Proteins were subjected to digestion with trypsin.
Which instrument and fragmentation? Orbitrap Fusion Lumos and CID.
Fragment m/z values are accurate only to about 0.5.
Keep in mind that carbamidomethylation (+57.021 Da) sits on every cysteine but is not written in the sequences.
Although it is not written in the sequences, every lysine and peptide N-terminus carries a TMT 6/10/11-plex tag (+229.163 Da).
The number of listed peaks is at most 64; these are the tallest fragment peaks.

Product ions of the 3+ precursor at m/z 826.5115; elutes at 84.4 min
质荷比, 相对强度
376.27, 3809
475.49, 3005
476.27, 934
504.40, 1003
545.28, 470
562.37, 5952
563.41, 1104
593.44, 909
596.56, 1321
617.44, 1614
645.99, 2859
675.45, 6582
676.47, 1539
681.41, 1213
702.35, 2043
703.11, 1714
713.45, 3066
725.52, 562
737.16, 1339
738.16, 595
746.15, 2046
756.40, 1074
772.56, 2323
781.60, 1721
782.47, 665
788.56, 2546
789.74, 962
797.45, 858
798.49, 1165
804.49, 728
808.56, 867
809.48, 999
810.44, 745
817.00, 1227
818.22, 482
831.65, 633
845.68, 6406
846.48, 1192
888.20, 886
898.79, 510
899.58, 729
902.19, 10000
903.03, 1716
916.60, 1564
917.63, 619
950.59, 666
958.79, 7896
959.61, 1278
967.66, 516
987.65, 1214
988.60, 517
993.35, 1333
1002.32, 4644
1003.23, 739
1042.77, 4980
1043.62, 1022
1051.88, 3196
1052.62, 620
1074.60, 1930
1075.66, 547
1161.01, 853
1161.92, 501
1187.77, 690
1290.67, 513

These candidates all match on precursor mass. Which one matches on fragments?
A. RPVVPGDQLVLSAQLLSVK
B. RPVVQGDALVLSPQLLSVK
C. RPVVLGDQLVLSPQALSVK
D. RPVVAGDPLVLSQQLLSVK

RPVVPGDQLVLSAQLLSVK, option A. Matched fragment ions of the b and y series: 23 for A, 17 for B, 12 for C and 16 for D.

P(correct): 0.99
Labelled peaks: 376.27 y1, 475.49 y2, 545.28 y3-NH3, 562.37 y3, 563.41 y3 13C, 596.56 b9++, 645.99 b10++, 675.45 y4, 676.47 y4 13C, 681.41 b4, 702.35 b11++, 737.16 b12-H2O++, 746.15 b12++, 772.56 b13-H2O++, 781.60 b13++, 788.56 y5, 789.74 y5 13C, 845.68 b14++, 902.19 b15++, 916.60 y6, 917.63 y6 13C, 950.59 b7, 958.79 b16++, 987.65 y7, 988.60 y7 13C, 1002.32 b17++, 1042.77 b18-H2O++, 1051.88 b18++, 1074.60 y8, 1075.66 y8 13C, 1187.77 y9, 1290.67 b10